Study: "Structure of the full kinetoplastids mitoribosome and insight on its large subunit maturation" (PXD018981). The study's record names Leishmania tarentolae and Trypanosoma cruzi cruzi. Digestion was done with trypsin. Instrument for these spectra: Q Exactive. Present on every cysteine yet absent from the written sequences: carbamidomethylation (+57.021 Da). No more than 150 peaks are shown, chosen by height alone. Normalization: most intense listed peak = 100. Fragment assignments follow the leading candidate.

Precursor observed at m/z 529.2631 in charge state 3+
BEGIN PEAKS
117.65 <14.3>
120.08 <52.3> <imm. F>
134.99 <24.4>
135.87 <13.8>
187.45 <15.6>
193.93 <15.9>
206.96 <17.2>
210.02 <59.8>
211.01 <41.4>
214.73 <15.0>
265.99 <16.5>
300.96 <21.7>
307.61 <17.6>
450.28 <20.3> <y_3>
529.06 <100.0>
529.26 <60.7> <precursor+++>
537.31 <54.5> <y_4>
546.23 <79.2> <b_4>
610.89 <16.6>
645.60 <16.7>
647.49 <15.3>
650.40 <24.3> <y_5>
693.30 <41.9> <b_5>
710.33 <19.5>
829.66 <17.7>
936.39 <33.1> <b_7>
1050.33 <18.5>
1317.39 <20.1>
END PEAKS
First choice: (pyro)-QRYDFQDLSFRK
Probability correct: 0.90
Modified residues: cyclisation to pyroglutamate on the N-terminus; Calculated monoisotopic mass: 1584.7685 Da; Precursor mass error: -0.6 ppm; Cleavages seen: 5 of 11; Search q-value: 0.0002